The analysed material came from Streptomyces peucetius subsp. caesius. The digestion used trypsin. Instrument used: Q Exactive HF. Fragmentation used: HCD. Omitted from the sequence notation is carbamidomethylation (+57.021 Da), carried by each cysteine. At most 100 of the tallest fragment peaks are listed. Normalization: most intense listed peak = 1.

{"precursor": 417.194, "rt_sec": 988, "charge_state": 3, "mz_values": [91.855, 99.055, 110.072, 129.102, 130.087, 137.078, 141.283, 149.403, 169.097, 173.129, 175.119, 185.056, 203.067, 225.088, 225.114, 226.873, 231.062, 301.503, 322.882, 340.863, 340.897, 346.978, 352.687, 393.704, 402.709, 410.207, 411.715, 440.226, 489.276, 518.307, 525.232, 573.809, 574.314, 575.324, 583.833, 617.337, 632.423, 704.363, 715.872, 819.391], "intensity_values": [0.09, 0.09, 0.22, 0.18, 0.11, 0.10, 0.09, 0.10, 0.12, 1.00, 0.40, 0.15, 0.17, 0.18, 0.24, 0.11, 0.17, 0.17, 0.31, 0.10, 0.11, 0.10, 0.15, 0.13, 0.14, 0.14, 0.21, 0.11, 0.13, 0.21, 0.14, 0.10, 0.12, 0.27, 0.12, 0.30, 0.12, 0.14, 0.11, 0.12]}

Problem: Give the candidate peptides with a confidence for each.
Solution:
1. SLDDDSGAAKDR - firm

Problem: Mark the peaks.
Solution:
173.129 a2
175.119 y1
352.687 y7^2
410.207 y8^2
489.276 y4
525.232 y10^2
617.337 y6
704.363 y7
819.391 y8

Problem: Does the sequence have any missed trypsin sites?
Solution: Cleavage did not occur after K10; the total is 1.

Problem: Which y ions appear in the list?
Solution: y1, y4, y6, y7, y8 and y10.